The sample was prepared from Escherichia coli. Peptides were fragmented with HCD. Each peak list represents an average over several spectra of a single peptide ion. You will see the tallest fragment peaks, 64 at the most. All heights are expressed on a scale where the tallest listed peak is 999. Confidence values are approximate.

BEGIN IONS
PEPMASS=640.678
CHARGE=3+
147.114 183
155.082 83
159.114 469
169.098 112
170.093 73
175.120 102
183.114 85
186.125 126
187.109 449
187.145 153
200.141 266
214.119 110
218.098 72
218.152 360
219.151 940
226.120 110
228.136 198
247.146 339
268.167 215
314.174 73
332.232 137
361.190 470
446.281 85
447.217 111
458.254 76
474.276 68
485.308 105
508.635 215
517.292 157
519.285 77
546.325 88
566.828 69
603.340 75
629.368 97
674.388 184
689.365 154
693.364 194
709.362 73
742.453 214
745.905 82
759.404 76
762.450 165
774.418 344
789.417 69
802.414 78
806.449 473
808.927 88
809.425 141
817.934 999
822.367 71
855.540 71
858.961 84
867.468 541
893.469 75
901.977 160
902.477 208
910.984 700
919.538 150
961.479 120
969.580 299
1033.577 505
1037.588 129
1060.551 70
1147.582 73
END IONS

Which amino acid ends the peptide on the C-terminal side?
K, lysine.

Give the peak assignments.
y1 +K 147.114
y2 +A 218.152
y6 674.388
y7 +D 789.417
y10++ +RFI 603.340
y12++ +GD 689.365
y13++ +L 745.905
y14++ +G 774.418
y15++ +S 817.934
y16++ +V 867.468
y17++ +S 910.984
b2 +VS 187.109
y2-H2O 200.141
y15-H2O++ 808.927
y15-NH3++ 809.425
y16-NH3++ 858.961
y17-H2O++ 901.977
b2-H2O 169.098
b3-H2O 268.167
a2 159.114
internal VN-CO 186.125
internal VN 214.119
internal GLG 228.136
y17-H2O++ iso1 902.477

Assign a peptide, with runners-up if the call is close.
VSVSGLGDRFIDKVNDAK (firm, 99%)

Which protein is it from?
Putative glucose-6-phosphate 1-epimerase (yeaD, P39173), residues 175 to 192.

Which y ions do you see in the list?
y1, y2, y6, y7, y10, y12, y13, y14, y15, y16 and y17.

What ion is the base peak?
The peak at m/z 817.934 is assigned to y15++, which represents the last 15 residues (SGLGDRFIDKVNDAK), charge 2+.

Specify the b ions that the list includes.
b2.